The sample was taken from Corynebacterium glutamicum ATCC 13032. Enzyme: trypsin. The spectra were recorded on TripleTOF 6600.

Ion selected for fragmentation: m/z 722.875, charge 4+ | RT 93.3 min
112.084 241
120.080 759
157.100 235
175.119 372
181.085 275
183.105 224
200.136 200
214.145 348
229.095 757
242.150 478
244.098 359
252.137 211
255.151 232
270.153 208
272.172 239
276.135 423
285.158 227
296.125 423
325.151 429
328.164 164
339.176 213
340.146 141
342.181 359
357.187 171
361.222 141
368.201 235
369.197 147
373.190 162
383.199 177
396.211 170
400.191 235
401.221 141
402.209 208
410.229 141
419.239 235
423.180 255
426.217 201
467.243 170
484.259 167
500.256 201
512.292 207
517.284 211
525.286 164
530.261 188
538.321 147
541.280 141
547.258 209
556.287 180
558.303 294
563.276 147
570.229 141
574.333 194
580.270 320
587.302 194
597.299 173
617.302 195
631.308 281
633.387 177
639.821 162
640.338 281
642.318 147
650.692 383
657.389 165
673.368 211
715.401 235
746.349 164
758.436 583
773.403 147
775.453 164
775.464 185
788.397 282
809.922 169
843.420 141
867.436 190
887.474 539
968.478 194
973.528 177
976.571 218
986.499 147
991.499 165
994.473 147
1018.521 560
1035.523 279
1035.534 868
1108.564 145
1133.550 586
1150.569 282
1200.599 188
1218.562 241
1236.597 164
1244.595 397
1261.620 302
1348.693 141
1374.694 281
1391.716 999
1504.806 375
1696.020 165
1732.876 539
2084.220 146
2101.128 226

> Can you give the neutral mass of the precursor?
With 1.00728 as the proton mass, (m/z − 1.00728) × 4 = 2887.471 Da.

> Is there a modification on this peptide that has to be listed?
No, there is none to report.

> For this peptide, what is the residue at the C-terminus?
That is arginine (R).

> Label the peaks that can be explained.
y1 (175.119); y2 (272.172); y3 (419.239); y6 (775.453); y8 (1035.534); y9 (1150.569); y10++ (639.821); y11 (1391.716); y12 (1504.806); y13++ (809.922); y14 (1732.876); y19++ (1108.564); b3 (242.150); b5 (517.284); b7 (673.368); b8 (788.397); b10 (986.499); y3-NH3 (402.209); y5-NH3 (657.389); y6-NH3 (758.436); y7-NH3 (887.474); y8-NH3 (1018.521); y9-NH3 (1133.550); y10-NH3 (1261.620); y10-NH3++ (631.308); y11-NH3 (1374.694); b5-NH3 (500.256); b6-H2O (556.287); b9-H2O (867.436); b10-H2O (968.478); b25-H2O++ (1348.693); int. NN (229.095); int. FQ (276.135); int. QGV (285.158); int. VNN (328.164); int. PTAVNN (597.299); immonium F (120.080)

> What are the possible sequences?
- AGIFQGVDPTAVNNLIQDMETVRFPR (confidence 99%)

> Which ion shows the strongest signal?
m/z: 1391.716 | Ion: y11 | Description: the last 11 residues (IQDMETVRFPR), charge 1+

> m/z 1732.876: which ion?
m/z: 1732.876 | Ion: y14 | Description: the last 14 residues (NNLIQDMETVRFPR), charge 1+

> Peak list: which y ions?
y1, y2, y3, y6, y8, y9, y10, y11, y12, y13, y14 and y19.

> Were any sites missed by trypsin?
Yes; the enzyme missed 1, after R23.